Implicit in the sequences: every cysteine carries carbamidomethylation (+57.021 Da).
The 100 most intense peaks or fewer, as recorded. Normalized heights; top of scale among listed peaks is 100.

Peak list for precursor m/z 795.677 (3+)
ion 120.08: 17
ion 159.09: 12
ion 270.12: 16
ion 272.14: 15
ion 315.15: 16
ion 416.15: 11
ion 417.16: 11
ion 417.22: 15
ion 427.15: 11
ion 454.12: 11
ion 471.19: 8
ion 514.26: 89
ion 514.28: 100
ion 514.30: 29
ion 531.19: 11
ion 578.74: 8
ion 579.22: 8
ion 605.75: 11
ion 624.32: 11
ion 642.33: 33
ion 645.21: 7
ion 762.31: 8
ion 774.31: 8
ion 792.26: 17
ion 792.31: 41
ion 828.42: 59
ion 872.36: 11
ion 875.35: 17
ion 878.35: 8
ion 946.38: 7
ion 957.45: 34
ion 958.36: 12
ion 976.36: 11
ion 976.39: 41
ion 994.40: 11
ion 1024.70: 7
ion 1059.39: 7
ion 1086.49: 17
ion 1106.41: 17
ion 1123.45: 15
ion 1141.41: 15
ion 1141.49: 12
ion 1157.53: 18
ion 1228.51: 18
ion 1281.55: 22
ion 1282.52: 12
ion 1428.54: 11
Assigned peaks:
F immonium: 120.08
W immonium: 159.09
y(2)-NH3: 272.14
int(WQ): 315.15
b(3): 416.15
y(3): 417.22
y(4): 514.28
b(4): 531.19
b(10)-H2O^2: 605.75
y(5): 642.33
y(6): 828.42
b(14)^2: 872.36
b(7)-H2O: 875.35
y(7): 957.45
b(8)-H2O: 976.39
b(8): 994.40
y(8): 1086.49
b(9)-H2O: 1123.45
y(9): 1157.53
b(10): 1228.51
b(11)-NH3: 1282.52
b(12): 1428.54
Possible peptides:
1. DYHDNFTTFSAEEWQPQNR (almost certain)
Chemical formula: C105H141N29O36 | Calculated mass: 2384.0094 Da | Intensity explained: 56% | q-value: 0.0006 | From protein: Uncharacterized sulfatase YdeN (ydeN, P77318) | Position in protein: 202-220 | Neutral mass: 2384.009 Da

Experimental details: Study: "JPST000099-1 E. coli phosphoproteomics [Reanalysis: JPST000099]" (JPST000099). The sample was taken from Escherichia coli. The sample: extract: phosphopeptide enrichment. The peptides result from digestion with trypsin. Instrument of acquisition: TripleTOF 5600.